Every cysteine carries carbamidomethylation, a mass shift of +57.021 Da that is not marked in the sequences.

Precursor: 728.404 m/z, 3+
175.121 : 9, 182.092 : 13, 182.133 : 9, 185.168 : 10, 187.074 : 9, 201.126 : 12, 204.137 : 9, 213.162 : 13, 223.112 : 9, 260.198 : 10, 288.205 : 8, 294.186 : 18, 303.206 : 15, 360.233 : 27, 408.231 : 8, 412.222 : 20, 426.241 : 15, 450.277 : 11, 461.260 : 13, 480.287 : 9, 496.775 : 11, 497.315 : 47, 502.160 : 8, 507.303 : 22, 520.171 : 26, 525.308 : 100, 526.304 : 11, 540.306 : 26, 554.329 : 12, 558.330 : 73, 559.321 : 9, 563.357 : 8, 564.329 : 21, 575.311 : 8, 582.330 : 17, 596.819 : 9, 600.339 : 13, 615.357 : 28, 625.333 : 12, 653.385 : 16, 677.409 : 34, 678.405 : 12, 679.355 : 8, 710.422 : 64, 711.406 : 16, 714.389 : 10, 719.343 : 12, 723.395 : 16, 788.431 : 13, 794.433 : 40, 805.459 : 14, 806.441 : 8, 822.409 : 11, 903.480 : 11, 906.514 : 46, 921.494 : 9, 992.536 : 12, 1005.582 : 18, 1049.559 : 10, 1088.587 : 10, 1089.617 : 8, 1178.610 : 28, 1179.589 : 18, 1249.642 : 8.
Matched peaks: 260.198 [y2], 461.260 [b9^2+], 496.775 [b10^2+], 540.306 [b5], 653.385 [b6], 677.409 [y7], 788.431 [y8-NH3], 805.459 [y8], 903.480 [b9-H2O], 906.514 [y9], 921.494 [b9], 992.536 [b10], 1005.582 [y10], 1049.559 [b11], 1178.610 [b12]
Peptide: VGFHVLGPNAGEVTQGFAAALK [fairly high, 90%]
Calculated monoisotopic mass: 2182.1535 Da; From protein: Thioredoxin reductase 1, cytoplasmic (TXNRD1, Q16881); Organism: Homo sapiens; Residues the ladder does not order: V1-V5, G7-N9, G16-A20, L21-K22

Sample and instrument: Organism of origin: Homo sapiens. The sample: strain: HK-2; material: cells; treatment: sodium oxalate. Proteins were subjected to digestion with trypsin. For these measurements the instrument was Q Exactive and fragmentation was done by HCD.